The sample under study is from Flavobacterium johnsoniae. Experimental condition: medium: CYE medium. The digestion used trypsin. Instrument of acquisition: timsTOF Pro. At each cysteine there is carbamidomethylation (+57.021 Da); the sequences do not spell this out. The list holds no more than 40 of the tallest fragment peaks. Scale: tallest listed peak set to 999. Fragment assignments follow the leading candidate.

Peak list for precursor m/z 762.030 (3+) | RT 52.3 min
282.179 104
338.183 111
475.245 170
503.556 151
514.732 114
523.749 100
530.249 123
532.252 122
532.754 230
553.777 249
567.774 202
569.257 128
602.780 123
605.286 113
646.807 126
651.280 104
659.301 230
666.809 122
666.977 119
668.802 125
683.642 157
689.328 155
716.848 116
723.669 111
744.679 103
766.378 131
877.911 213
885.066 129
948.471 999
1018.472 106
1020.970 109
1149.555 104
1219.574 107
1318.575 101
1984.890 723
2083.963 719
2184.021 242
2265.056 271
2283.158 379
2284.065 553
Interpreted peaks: y8 = 948.47, y17 = 1984.89, y18 = 2083.96, prec = 2284.07, y15++ = 877.91, b10++ = 567.77, b12++ = 668.80, b5 = 530.25, b11-NH3++ = 602.78, y9++ = 532.25, b3-H2O = 282.18, b12-H2O = 1318.58, y9-NH3++ = 523.75
Interpretation: VTVDDTNKNFSN[+0.9840]PSDFNLQK (outside chance); alternatively VTVDDTNKN[+0.9840]FSNPSDFNLQK (outside chance); alternatively VTVDDTN[+0.9840]KNFSNPSDFNLQK (outside chance)
Positional isomers that this scan does not fully resolve.
From protein: TonB-linked outer membrane protein, SusC/RagA family (SAMN05444388_101374, A0A1M5GE35); Residues: 947-966; Taxon: Flavobacterium johnsoniae; Observed mass: 2283.068 Da